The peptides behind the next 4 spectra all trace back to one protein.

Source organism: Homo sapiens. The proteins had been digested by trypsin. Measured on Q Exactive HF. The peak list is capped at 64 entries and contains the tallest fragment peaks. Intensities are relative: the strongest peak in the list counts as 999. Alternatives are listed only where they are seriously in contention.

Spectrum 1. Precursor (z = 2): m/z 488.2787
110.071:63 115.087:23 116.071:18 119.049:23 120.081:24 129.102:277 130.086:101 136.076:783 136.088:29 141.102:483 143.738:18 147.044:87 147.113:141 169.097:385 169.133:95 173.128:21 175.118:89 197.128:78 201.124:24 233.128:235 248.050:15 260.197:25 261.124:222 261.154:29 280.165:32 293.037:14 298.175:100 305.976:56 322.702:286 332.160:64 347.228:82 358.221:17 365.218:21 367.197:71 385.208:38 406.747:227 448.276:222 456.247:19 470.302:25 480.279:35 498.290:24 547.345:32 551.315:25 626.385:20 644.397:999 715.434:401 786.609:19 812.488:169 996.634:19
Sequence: YPAPVTSLK - secure
Assignments:
m/z 129.102: y1-H2O
m/z 130.086: y1-NH3
m/z 136.076: imm(Y)
m/z 141.102: PA-CO internal
m/z 147.113: y1
m/z 169.097: PA internal
m/z 169.133: PV-CO internal
m/z 173.128: VT-CO internal
m/z 197.128: PV internal
m/z 201.124: VT internal
m/z 233.128: a2
m/z 260.197: y2
m/z 261.124: b2
m/z 280.165: PVT-H2O internal
m/z 298.175: PVT internal
m/z 322.702: y6^2
m/z 332.160: b3
m/z 347.228: y3
m/z 358.221: y7^2
m/z 365.218: PAPV internal
m/z 385.208: PVTS internal
m/z 406.747: y8^2
m/z 448.276: y4
m/z 498.290: PVTSL internal
m/z 547.345: y5
m/z 626.385: y6-H2O
m/z 644.397: y6
m/z 715.434: y7
m/z 812.488: y8

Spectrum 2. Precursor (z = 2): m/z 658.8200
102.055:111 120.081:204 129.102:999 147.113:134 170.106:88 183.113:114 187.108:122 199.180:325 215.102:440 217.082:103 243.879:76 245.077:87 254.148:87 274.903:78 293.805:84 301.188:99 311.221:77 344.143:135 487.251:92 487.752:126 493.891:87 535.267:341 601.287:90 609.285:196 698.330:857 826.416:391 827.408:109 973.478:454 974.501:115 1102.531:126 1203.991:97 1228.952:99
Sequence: VDEFKYQMTR - secure
Assignments:
m/z 102.055: imm(E)
m/z 120.081: imm(F)
m/z 187.108: a2
m/z 215.102: b2
m/z 217.082: DE-CO internal
m/z 245.077: DE internal
m/z 344.143: b3
m/z 487.251: y7^2
m/z 535.267: y4
m/z 601.287: b5-H2O
m/z 609.285: y9^2
m/z 698.330: y5
m/z 826.416: y6
m/z 973.478: y7
m/z 1102.531: y8

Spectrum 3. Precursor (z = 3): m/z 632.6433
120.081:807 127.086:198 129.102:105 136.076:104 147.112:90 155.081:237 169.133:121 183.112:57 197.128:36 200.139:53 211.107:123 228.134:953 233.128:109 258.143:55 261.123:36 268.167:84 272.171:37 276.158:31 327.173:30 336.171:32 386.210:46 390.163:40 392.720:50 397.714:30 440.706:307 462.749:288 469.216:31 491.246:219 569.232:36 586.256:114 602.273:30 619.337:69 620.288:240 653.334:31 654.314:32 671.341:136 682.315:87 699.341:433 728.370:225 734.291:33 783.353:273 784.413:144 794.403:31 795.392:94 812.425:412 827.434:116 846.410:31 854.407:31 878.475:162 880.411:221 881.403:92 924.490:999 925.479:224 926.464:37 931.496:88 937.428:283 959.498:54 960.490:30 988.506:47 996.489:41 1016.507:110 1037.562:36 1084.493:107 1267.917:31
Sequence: QERDGLLFGPYESQEK - secure
Assignments:
m/z 120.081: imm(F)
m/z 127.086: GP-CO internal
m/z 129.102: y1-H2O
m/z 136.076: imm(Y)
m/z 147.112: y1
m/z 155.081: GP internal
m/z 233.128: PY-CO internal
m/z 258.143: y2-H2O
m/z 261.123: PY internal
m/z 276.158: y2
m/z 386.210: a3
m/z 390.163: PYE internal
m/z 397.714: b7-H2O^2
m/z 440.706: y7^2
m/z 469.216: y8^2
m/z 491.246: y4
m/z 569.232: b5-NH3
m/z 586.256: b5
m/z 602.273: y5-H2O
m/z 620.288: y5
m/z 682.315: b6-NH3
m/z 699.341: b6
m/z 783.353: y6
m/z 795.392: b7-NH3
m/z 812.425: b7
m/z 880.411: y7
m/z 931.496: a8
m/z 937.428: y8
m/z 959.498: b8
m/z 1016.507: b9
m/z 1084.493: y9

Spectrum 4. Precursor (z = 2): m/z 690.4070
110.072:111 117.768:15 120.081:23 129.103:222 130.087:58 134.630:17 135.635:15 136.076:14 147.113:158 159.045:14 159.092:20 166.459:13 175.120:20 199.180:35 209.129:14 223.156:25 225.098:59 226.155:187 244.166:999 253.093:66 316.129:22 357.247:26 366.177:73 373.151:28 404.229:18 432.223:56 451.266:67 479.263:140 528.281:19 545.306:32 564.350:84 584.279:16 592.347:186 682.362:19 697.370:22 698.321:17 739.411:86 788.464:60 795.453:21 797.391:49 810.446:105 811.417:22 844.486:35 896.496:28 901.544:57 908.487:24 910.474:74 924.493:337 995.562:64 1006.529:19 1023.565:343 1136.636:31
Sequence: LLDHLFANVIPK - secure
Assignments:
m/z 110.072: imm(H)
m/z 120.081: imm(F)
m/z 129.103: y1-H2O
m/z 130.087: y1-NH3
m/z 147.113: y1
m/z 199.180: a2
m/z 225.098: DH-CO internal
m/z 226.155: y2-H2O
m/z 244.166: y2
m/z 253.093: DH internal
m/z 357.247: y3
m/z 366.177: LDH internal
m/z 432.223: FANV internal
m/z 451.266: a4
m/z 479.263: b4
m/z 564.350: a5
m/z 592.347: b5
m/z 739.411: b6
m/z 788.464: y7
m/z 810.446: b7
m/z 896.496: a8
m/z 901.544: y8
m/z 924.493: b8
m/z 995.562: a9
m/z 1006.529: b9-NH3
m/z 1023.565: b9
m/z 1136.636: b10

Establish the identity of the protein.
Dimethylglycine dehydrogenase, mitochondrial (DMGDH, Q9UI17).

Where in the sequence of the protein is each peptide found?
VDEFKYQMTR (144-153), YPAPVTSLK (215-223), QERDGLLFGPYESQEK (302-317), LLDHLFANVIPK (550-561).

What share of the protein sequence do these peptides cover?
The coverage comes to 47 of 866 residues, or 5%.